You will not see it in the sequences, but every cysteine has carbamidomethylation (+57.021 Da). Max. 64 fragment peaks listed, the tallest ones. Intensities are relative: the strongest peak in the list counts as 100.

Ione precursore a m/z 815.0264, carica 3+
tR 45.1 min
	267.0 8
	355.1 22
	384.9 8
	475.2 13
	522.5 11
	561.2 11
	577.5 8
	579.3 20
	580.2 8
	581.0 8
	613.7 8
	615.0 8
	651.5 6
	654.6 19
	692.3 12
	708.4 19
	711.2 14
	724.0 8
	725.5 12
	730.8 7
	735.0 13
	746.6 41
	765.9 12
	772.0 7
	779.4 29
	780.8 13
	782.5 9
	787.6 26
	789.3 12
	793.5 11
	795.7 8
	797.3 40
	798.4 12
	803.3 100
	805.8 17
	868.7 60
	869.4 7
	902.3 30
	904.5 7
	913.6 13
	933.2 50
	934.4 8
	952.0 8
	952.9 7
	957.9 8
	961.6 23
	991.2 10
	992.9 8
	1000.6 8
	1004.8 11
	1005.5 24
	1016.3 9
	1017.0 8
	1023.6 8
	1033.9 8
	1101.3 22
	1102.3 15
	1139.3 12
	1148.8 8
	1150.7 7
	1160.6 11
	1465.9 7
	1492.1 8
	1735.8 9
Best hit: FPAIAAEMEAEFLALMEGSGDDE
Conf.: high
PTMs: none
Elemental formula: C106H159N23O39S2
Calculated monoisotopic mass: 2442.0607 Da
Precursor error: -1.4 ppm
Residues whose order the peaks leave open: F1-E11
Marked peaks:
| m/z | ion |
|---|---|
| 579.3 | y6 |
| 708.4 | y7 |
| 1023.6 | y10 |
| 1160.6 | b11 |
| 581.0 | b11++ |
| 654.6 | b12++ |
| 711.2 | b13++ |
| 746.6 | b14++ |
| 803.3 | b15++ |
| 1735.8 | b16 |
| 868.7 | b16++ |
| 933.2 | b17++ |
| 961.6 | b18++ |
| 1004.8 | b19++ |
| 1033.9 | b20++ |
| 1148.8 | b22++ |
| 561.2 | y6-H2O |
| 580.2 | y6 isotope |

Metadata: The analysed material came from Eubacterium limosum. Proteome of Eubacterium limosum grown on gamma-butyrobetaine to identify enzymes for its demethylation. Four biological replicate cultures were analyzed; comparison to lactate-grown cells comes from earlier datasets. Sample details: strain: ATCC 8486; genome: CP019962.1; material: cells; treatment: gamma-butyrobetaine as growth substrate; dose: 50 mM; medium: defined anaerobic low salt medium. Cleaved with trypsin. For these measurements the instrument was Orbitrap Fusion. Fragment tolerance: 0.5 m/z.